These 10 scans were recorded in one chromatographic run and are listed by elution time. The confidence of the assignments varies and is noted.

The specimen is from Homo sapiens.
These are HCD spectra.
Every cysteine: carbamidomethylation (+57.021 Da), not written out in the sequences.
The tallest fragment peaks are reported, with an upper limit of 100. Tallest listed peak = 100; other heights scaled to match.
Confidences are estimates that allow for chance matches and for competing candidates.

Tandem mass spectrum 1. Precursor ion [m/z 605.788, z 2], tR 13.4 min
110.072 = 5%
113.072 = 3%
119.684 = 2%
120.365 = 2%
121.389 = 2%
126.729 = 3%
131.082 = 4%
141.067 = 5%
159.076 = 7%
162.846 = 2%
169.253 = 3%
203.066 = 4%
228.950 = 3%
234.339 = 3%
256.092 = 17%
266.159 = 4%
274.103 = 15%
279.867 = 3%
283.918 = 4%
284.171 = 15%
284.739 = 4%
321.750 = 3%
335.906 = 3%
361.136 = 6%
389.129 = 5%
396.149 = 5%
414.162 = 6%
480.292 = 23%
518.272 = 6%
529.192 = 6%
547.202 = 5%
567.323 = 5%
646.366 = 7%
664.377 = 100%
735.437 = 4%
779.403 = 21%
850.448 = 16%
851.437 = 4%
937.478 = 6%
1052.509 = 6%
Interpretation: GTDSADPSPVHK
Probability correct: 0.99
Could also be: none close
Monoisotopic mass: 1209.5626 Da | Explained intensity: 84% | Protein's organism: Homo sapiens
Interpreted peaks:
y6: 664.38
y4: 480.29
y7: 779.40
b3-H2O: 256.09
y8: 850.45
y2: 284.17
b3: 274.10
b2: 159.08
y6-H2O: 646.37
b4: 361.14
y9: 937.48
y10: 1052.51
b5-H2O: 414.16
int PSPVH: 518.27
b6-H2O: 529.19
imm H: 110.07
b6: 547.20
y5: 567.32
b2-H2O: 141.07
int DSAD: 389.13
y2-H2O: 266.16
a2: 131.08
int DS: 203.07

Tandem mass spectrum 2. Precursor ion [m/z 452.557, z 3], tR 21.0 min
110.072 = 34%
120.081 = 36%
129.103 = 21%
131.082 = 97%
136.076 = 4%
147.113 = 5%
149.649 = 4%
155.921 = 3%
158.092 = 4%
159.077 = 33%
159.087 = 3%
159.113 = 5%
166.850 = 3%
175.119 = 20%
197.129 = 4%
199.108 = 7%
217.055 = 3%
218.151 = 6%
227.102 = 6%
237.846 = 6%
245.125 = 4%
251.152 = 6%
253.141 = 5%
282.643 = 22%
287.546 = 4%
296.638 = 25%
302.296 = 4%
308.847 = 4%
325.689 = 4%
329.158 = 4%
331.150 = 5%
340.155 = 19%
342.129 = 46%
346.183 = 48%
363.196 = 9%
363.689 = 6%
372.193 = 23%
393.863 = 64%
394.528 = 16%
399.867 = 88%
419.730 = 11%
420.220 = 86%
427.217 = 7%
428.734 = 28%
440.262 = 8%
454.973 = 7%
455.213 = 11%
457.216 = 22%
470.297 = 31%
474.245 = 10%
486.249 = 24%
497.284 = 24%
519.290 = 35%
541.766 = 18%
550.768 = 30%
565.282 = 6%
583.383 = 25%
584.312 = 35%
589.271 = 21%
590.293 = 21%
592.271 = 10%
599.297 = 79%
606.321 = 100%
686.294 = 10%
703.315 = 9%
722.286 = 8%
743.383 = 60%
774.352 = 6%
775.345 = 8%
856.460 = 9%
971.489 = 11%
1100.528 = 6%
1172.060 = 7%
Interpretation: SAPEDLHSVGTSR
Probability correct: 0.99
Could also be: none close
Monoisotopic mass: 1354.6477 Da | Explained intensity: 61% | Protein's organism: Homo sapiens
Interpreted peaks:
y6: 606.32
a2: 131.08
y11³⁺: 399.87
y4: 420.22
y11²⁺: 599.30
y7: 743.38
int PED: 342.13
y5: 519.29
imm H: 110.07
b2: 159.08
y10²⁺: 550.77
y8²⁺: 428.73
y9²⁺: 486.25
y7²⁺: 372.19
y11-H2O²⁺: 590.29
y1: 175.12
y10-H2O²⁺: 541.77
y8-H2O²⁺: 419.73
y9: 971.49
int PEDL: 455.21
int PEDLH: 592.27
y8: 856.46
y3: 363.20
int PE-CO: 199.11
int PE: 227.10
int LH: 251.15
y10: 1100.53
y1-NH3: 158.09
y2-NH3: 245.13

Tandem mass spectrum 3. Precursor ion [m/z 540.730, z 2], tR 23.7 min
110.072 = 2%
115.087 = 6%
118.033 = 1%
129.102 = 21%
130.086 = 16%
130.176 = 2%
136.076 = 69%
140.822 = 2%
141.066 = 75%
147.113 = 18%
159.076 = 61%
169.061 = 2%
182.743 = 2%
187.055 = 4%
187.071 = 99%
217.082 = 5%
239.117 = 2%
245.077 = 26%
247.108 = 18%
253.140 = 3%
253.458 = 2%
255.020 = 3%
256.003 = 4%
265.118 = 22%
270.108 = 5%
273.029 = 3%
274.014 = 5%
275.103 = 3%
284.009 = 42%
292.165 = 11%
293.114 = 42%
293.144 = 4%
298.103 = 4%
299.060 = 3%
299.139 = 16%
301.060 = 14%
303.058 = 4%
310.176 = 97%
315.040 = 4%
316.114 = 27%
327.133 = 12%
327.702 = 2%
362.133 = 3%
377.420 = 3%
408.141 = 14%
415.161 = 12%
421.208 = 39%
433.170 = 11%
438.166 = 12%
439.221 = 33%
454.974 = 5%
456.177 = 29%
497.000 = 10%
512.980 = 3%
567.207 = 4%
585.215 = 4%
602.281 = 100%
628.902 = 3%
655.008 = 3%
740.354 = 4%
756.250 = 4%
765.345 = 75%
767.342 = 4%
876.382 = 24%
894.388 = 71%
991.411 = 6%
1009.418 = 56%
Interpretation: ADEYYEYK
Probability correct: 0.99
Could also be: none close
Monoisotopic mass: 1079.4448 Da | Explained intensity: 78% | Protein's organism: Homo sapiens
Interpreted peaks:
y4: 602.28
b2: 187.07
y2: 310.18
y5: 765.35
y6: 894.39
imm Y: 136.08
a2: 159.08
y7: 1009.42
int EY: 293.11
y3-H2O: 421.21
y3: 439.22
int EYY: 456.18
b3: 316.11
int DE: 245.08
y6-H2O: 876.38
int EY-CO: 265.12
y1-H2O: 129.10
y1: 147.11
int YY-CO: 299.14
y1-NH3: 130.09
int DEY: 408.14
int YY: 327.13
int EYY-H2O: 438.17
y2-H2O: 292.17
y7-H2O: 991.41
int DE-CO: 217.08
int EYYE: 585.22
b3-H2O: 298.10
int EY-H2O: 275.10
b2-H2O: 169.06

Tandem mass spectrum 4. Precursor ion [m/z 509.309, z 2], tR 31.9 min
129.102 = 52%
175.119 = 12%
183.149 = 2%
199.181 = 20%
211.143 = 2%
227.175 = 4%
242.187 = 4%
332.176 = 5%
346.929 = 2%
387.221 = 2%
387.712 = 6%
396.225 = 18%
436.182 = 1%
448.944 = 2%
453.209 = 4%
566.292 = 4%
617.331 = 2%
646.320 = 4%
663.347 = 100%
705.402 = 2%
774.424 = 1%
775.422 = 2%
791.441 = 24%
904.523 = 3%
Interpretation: LIKPLYDR
Probability correct: 0.99
Could also be: none close
Monoisotopic mass: 1016.6019 Da | Explained intensity: 78% | Protein's organism: Homo sapiens
Interpreted peaks:
y5: 663.35
y6: 791.44
a2: 199.18
y6²⁺: 396.23
y1: 175.12
y6-NH3²⁺: 387.71
y5²⁺: 332.18
y5-NH3: 646.32
y4: 566.29
int IK: 242.19
b2: 227.18
y3: 453.21
y7: 904.52
int PL: 211.14
int PL-CO: 183.15
y6-H2O²⁺: 387.22
y3-NH3: 436.18

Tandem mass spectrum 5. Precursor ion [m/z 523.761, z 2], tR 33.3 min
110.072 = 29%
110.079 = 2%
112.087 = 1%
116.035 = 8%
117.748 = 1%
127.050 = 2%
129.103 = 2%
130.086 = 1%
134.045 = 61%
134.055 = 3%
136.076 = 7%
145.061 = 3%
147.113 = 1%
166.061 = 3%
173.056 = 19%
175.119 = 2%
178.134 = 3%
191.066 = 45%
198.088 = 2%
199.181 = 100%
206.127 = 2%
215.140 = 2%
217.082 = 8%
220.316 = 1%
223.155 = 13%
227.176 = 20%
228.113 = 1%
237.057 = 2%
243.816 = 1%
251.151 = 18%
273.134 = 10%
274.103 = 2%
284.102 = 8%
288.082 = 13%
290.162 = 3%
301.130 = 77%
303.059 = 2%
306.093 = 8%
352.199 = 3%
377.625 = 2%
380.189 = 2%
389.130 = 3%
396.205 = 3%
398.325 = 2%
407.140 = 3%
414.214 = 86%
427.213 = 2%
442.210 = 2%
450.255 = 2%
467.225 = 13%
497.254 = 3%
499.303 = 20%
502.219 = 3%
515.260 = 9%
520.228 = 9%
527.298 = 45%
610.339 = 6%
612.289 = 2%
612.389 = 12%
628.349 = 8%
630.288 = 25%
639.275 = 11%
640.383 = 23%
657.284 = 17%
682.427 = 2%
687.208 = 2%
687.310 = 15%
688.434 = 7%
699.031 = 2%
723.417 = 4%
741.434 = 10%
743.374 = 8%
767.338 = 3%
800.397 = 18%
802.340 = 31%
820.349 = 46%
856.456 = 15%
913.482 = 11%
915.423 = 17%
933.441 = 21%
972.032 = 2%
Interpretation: LLYHITDGD
Probability correct: 0.99
Could also be: none close
Monoisotopic mass: 1045.5080 Da | Explained intensity: 84% | Protein's organism: Homo sapiens
Interpreted peaks:
a2: 199.18
int LYH: 414.21
int YH: 301.13
y1: 134.05
y7: 820.35
y2: 191.07
b4: 527.30
y7-H2O: 802.34
imm H: 110.07
b5: 640.38
y8: 933.44
a4: 499.30
b2: 227.18
y2-H2O: 173.06
int HI: 251.15
y8-H2O: 915.42
y6: 657.28
b7: 856.46
int HI-CO: 223.16
y8²⁺: 467.23
y3-H2O: 288.08
a5: 612.39
b8: 913.48
y6-H2O: 639.28
b6: 741.43
int YH-CO: 273.13
y5: 520.23
int YHIT: 515.26
int TD: 217.08
y3: 306.09
y1-H2O: 116.04
imm Y: 136.08
b6-H2O: 723.42
y4-H2O: 389.13
y5-H2O: 502.22
int HIT: 352.20
y4: 407.14
int TDG: 274.10
int IT: 215.14

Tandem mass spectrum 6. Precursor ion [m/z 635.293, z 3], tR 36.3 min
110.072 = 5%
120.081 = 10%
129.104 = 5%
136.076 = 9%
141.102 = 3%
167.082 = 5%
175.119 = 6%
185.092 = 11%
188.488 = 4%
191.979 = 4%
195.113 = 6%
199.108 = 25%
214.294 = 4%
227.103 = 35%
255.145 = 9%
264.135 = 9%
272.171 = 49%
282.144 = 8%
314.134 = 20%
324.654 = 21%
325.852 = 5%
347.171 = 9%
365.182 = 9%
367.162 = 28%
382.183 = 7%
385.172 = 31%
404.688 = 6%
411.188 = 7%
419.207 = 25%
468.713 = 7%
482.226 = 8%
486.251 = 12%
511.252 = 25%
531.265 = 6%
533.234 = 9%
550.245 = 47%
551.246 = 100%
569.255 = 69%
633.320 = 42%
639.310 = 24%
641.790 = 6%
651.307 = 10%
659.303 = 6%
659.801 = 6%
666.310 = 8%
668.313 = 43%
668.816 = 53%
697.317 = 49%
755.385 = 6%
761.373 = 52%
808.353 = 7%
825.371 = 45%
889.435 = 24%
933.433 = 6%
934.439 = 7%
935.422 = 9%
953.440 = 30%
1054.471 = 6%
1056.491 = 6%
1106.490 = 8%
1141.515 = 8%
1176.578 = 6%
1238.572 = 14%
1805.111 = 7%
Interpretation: PESAPSPPSTQQFMM(+15.99)PR
Probability correct: 0.98
Could also be: none close
Monoisotopic mass: 1902.8604 Da | Explained intensity: 85% | Protein's organism: Homo sapiens
Interpreted peaks:
b6-H2O: 551.25
b6: 569.26
y11²⁺ isotope: 668.82
y6-CH4SO: 761.37
y5: 697.32
y2: 272.17
y4: 550.25
y6: 825.37
y11²⁺: 668.31
y5-CH4SO: 633.32
b2: 227.10
b4: 385.17
y7: 953.44
b4-H2O: 367.16
int PPSTQ: 511.25
y3: 419.21
a2: 199.11
y7-CH4SO: 889.44
int PPSTQQ: 639.31
b3: 314.13
y10: 1238.57
y4-CH4SO: 486.25
int PS: 185.09
imm F: 120.08
int PSP-H2O: 264.14
y2-NH3: 255.15
y9: 1141.52
b5: 482.23
int PSP: 282.14
b7: 666.31
y6-NH3: 808.35
y7-NH3²⁺: 468.71
b10-H2O isotope: 934.44
b10-H2O: 933.43
int PP: 195.11
y8: 1054.47
y1: 175.12
y11-NH3²⁺: 659.80
y11-H2O²⁺: 659.30
int PS-H2O: 167.08

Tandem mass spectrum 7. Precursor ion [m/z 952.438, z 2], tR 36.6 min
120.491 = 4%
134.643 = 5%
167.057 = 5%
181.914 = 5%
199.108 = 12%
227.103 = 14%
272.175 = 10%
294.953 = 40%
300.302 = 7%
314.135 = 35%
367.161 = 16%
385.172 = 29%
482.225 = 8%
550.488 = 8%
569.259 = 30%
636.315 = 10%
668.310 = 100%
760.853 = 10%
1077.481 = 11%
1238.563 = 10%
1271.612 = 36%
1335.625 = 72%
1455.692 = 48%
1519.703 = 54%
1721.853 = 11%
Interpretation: PESAPSPPSTQQFM(+15.99)MPR
Probability correct: 0.45
Could also be: PESAPSPPSTQQFMM(+15.99)PR, 0.45
Protein's organism: Homo sapiens
Interpreted peaks (best match):
y11²⁺: 668.31
y11: 1335.63
y13: 1519.70
y11-CH4SO: 1271.61
b3: 314.14
b6: 569.26
b4: 385.17
b4-H2O: 367.16
b2: 227.10
a2: 199.11
y10: 1238.56
y11-CH4SO²⁺: 636.32
y2: 272.18
b5: 482.23

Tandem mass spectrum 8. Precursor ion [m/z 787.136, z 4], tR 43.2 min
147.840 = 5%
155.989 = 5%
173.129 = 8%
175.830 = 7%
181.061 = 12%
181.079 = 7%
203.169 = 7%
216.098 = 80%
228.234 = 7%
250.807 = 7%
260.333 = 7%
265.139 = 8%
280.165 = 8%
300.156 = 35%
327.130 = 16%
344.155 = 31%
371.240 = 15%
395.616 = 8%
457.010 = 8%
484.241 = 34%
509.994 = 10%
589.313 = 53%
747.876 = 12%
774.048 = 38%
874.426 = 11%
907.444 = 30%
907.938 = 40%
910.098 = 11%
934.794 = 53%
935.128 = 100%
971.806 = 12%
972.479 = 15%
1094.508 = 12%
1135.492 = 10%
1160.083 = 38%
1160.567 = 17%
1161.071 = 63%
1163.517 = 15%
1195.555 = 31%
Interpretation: SQQPSLADPASHLPVGDHLTYSNETEPVR
Probability correct: 0.90
Could also be: none close
Monoisotopic mass: 3144.5112 Da | Explained intensity: 58% | Protein's organism: Homo sapiens
Interpreted peaks:
y26³⁺ isotope: 935.13
b2: 216.10
y26³⁺: 934.79
y16²⁺ isotope: 907.94
y21²⁺: 1160.08
int LAD: 300.16
int PSLAD: 484.24
y10: 1195.56
b3: 344.16
y16²⁺: 907.44
b3-NH3: 327.13
y3: 371.24
y9: 1094.51

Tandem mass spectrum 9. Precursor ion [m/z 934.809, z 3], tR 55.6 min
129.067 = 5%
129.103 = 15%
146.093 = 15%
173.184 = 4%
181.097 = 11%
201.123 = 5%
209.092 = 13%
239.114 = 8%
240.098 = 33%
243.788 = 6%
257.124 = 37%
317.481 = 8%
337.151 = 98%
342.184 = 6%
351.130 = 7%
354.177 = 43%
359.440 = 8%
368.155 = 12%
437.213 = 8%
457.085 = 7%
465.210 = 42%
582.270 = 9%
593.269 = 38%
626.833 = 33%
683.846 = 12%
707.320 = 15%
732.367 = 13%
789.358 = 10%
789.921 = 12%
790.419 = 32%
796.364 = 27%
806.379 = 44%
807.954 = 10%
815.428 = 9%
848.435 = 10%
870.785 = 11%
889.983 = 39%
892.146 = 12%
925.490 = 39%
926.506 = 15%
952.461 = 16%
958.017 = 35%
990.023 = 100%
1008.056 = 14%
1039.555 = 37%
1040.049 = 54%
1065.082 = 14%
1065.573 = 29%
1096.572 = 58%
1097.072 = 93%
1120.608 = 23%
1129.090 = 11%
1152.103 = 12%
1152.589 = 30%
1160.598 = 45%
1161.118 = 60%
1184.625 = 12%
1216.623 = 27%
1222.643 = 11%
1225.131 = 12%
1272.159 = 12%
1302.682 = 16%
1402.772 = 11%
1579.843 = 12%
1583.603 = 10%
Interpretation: EPQQQNVEATVLVDSVLRPSM(+15.99)GNFK
Probability correct: 0.90
Could also be: none close
Monoisotopic mass: 2801.4018 Da | Explained intensity: 62% | Protein's organism: Homo sapiens
Interpreted peaks:
y18²⁺: 990.02
b3-H2O: 337.15
y20²⁺ isotope: 1097.07
y20²⁺: 1096.57
y19²⁺ isotope: 1040.05
y21²⁺: 1160.60
b7-H2O: 806.38
int PQQ: 354.18
b4-H2O: 465.21
y17²⁺: 925.49
y16²⁺: 889.98
b5-H2O: 593.27
y19²⁺: 1039.56
int QQ: 257.12
y18-CH4SO²⁺: 958.02
y7: 796.36
y12-CH4SO: 1302.68
y8: 952.46
b6-H2O: 707.32
y1-H2O: 129.10
y7-CH4SO: 732.37
b2-H2O: 209.09
y21-NH3²⁺: 1152.10
y12²⁺: 683.85
y14²⁺: 789.92
int TV: 201.12

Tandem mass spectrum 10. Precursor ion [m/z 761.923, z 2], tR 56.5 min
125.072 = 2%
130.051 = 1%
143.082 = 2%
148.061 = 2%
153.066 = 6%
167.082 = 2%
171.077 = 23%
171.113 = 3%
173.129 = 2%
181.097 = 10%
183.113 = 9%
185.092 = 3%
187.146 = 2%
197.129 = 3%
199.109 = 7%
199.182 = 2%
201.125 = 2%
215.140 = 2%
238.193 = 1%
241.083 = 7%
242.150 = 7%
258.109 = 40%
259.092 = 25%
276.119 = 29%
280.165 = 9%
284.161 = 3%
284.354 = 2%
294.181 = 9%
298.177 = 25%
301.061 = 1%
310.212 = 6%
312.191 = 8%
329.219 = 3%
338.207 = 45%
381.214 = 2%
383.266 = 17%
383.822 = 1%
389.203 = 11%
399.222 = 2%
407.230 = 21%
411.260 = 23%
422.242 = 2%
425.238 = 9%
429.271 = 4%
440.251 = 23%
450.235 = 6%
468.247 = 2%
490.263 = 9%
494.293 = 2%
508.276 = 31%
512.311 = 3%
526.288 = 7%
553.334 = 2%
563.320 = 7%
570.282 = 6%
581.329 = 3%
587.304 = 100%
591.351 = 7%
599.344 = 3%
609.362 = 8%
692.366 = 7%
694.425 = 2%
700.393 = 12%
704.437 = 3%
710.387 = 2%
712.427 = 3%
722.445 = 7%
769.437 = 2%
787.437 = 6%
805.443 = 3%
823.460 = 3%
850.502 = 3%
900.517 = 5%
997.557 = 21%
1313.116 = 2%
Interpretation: (-17.03)-QILSTPSLIPTIQE
Probability correct: 0.99
Could also be: none close
Monoisotopic mass: 1521.8290 Da | Explained intensity: 77% | Protein's organism: Homo sapiens
Interpreted peaks:
y5: 587.30
b3: 338.21
y2-H2O: 258.11
b5-H2O: 508.28
y2: 276.12
y2-NH3: 259.09
int PSL: 298.18
int PSLI: 411.26
int PTIQ: 440.25
b4-H2O: 407.23
y9: 997.56
y6: 700.39
y3: 389.20
int TP-H2O: 181.10
int PSL-H2O: 280.17
int LS-H2O: 183.11
int IPT-H2O: 294.18
b4: 425.24
int IPT: 312.19
int PSLIPT: 609.36
int IQ: 242.15
int TP: 199.11
b5: 526.29
b7-H2O: 692.37
y5-NH3: 570.28
a3: 310.21
a2: 197.13
int TP-CO: 171.11
b8-H2O: 805.44
int PS: 185.09
b8: 823.46
y1: 148.06
int PS-H2O: 167.08
int LS: 201.13
int TI: 215.14
int LSTP: 399.22
int TI-CO: 187.15
int LS-CO: 173.13
y1-H2O: 130.05